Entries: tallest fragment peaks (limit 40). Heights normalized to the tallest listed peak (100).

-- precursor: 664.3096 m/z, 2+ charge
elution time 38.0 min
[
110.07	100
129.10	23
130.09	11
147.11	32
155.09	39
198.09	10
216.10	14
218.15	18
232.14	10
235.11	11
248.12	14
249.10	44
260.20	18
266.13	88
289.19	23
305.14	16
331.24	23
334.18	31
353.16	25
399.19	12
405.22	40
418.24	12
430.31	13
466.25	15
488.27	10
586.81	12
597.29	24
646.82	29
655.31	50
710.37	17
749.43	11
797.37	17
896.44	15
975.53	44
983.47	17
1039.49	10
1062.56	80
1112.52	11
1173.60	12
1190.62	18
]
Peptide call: QSESGEIMAYGR
Confidence: 90%
Mods: none | Calculated monoisotopic mass: 1326.5874 Da | Precursor mass error: +13.0 ppm | Protein match: GNAT family N-acetyltransferase (RAK27_05800, A0AAW9JS96) | Residues: 51-62 | Protein's organism: Carnobacterium maltaromaticum | Observed mass: 1326.605 Da | Residues the ladder does not order: Q1-S2, G5-E6, A9-Y10, G11-R12
Labelled peaks: b2-H2O = 198.09, b2 = 216.10, y2 = 232.14, y4 = 466.25, y5 = 597.29, y6 = 710.37, y8 = 896.44, y9 = 983.47, y10 = 1112.52

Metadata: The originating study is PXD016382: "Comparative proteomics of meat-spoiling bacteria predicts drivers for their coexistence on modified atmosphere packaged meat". Recorded for this sample: material: bacterial cells; medium: meat simulation medium; time: exponential growth phase. Proteolysis was carried out with trypsin. Instrument: Q Exactive HF-X, HCD.